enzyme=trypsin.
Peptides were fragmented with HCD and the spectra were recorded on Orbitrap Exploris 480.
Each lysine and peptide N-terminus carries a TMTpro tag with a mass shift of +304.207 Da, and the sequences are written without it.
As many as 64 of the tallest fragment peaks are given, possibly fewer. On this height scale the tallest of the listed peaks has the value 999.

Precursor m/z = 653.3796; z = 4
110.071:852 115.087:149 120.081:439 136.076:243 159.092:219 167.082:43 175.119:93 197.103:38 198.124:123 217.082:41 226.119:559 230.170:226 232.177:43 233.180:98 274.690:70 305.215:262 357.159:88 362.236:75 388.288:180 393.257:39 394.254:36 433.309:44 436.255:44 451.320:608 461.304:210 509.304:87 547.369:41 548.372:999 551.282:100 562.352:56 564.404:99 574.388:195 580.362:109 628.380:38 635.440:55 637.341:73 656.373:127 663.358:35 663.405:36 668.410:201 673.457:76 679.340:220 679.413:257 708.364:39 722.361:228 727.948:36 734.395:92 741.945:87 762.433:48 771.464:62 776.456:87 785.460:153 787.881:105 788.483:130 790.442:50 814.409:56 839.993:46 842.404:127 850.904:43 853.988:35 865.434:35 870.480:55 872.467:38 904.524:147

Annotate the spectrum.
451.320 → y1 +K
548.372 → y2 +P
274.690 → y2++
679.413 → y3 +M
904.524 → y5 +PQ
362.236 → b1 +G
461.304 → b2 +V
574.388 → b3 +I
673.457 → b4 +V
788.483 → b5 +D
668.410 → b7++ +KD
741.945 → b8++ +F
785.460 → b9++ +S
853.988 → b10++ +H
790.442 → y4-NH3
776.456 → b9-H2O++
433.309 → a2
198.124 → internal PQ-CO
226.119 → internal PQ
357.159 → internal PQM
762.433 → internal VDKD
110.071 → imm(H)
120.081 → imm(F)
305.215 → tag ion

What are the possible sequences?
- GVIVDKDFSHPQMPK: 99%

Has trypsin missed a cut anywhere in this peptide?
1 missed: after K6.

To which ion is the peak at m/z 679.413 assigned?
The annotation at m/z 679.413 is y3, which stands for the last 3 residues (MPK), charge 1+.